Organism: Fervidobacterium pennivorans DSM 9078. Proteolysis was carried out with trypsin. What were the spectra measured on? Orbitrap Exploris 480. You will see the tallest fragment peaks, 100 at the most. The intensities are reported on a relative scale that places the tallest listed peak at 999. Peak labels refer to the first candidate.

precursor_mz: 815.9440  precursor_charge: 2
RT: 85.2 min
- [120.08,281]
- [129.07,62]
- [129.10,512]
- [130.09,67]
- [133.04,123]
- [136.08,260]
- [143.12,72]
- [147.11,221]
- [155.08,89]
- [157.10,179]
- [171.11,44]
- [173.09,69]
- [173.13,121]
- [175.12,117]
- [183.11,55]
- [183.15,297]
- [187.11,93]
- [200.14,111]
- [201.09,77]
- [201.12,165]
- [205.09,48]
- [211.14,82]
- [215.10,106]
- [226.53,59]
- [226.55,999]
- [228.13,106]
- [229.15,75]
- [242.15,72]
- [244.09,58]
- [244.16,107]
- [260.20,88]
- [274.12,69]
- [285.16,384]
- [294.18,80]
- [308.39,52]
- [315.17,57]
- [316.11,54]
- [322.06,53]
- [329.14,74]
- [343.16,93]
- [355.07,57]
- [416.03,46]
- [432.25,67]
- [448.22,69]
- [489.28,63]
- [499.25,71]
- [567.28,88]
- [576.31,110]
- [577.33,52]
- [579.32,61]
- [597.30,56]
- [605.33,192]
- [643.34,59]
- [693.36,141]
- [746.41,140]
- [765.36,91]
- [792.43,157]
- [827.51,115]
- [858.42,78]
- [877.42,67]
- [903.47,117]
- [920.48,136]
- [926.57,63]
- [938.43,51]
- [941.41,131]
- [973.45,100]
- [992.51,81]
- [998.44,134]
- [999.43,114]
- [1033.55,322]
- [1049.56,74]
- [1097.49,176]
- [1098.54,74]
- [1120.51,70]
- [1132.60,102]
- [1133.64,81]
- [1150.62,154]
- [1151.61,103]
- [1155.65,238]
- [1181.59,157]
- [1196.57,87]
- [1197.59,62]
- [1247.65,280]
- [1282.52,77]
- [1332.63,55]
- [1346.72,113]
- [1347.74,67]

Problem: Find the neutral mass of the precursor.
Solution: 1629.873 Da, obtained as 2 × (m/z − 1.00728).

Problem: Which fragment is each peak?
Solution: 147.11 is y1 +K, 260.20 is y2 +I, 432.25 is y4 +GD, 579.32 is y5 +F, 693.36 is y6 +N, 792.43 is y7 +V, 920.48 is y8 +Q, 1033.55 is y9 +I, 1247.65 is y11 +DV, 1346.72 is y12 +V, 157.10 is b2 +GV, 285.16 is b3 +Q, 499.25 is b5 +VD, 130.09 is y1-NH3, 903.47 is y8-NH3, 129.10 is a2, 343.16 is internal-QVD, 120.08 is immonium F

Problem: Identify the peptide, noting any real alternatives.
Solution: GVQVDVIQVNFGDIK [confident]

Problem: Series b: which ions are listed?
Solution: b2, b3 and b5.

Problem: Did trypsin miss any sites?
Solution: Count: 0.

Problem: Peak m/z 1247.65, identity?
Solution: The ion y11 gives the peak at m/z 1247.65; it corresponds to the last 11 residues (DVIQVNFGDIK), charge 1+.

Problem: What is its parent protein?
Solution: Maltose-binding periplasmic protein (Ferpe_0984, H9UC51), residues 48 to 62.